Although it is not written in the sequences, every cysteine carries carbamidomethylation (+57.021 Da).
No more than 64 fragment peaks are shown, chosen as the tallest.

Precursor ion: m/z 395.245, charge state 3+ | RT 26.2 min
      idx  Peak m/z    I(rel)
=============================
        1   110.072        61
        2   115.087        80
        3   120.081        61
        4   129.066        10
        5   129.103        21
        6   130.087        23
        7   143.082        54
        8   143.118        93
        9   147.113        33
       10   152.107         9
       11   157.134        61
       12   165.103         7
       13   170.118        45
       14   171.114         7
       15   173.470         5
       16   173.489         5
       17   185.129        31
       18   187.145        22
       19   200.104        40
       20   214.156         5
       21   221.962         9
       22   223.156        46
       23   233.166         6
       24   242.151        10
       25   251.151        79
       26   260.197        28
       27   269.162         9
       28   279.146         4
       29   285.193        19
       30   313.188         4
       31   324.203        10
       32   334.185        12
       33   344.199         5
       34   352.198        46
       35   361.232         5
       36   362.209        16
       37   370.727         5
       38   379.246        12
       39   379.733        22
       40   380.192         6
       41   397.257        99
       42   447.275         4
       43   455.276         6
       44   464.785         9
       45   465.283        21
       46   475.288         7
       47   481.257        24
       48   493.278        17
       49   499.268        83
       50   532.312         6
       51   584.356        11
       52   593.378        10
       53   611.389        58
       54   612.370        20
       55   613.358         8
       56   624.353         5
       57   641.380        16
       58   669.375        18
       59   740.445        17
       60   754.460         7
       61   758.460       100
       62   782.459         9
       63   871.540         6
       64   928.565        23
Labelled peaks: 758.460 y5; 397.257 y3; 499.268 FK(+86.04)H internal; 110.072 immonium H; 157.134 a2; 120.081 immonium F; 611.389 y4; 200.104 AAG internal; 147.113 y1; 185.129 b2; 260.197 y2; 130.087 y1-NH3; 928.565 y7; 379.733 y5++; 465.283 K(+86.04)HL internal; 129.103 y1-H2O; 285.193 a4; 379.246 y3-H2O; 242.151 AGI internal; 593.378 y4-H2O; 464.785 y7++; 532.312 GIFK(+86.04) internal; 871.540 y6; 313.188 b4
Assignment: IAAGIFK(+86.04)HLK (0.90)
Modified residues: hydroxyisobutyrylation on K7
Monoisotopic mass: 1182.7125 Da
Intensity explained: 52%
Source protein: BRO1 domain-containing protein BROX (Brox, Q8K2Q7)
Residues: 149-158
Measured neutral mass: 1182.713 Da
Order not fixed by the main ion series: I1-A2

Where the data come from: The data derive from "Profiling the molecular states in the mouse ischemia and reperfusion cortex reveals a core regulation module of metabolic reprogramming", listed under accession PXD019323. Material from Mus musculus was analysed. The enzyme used for digestion was trypsin. Instrument: Q Exactive Plus, HCD.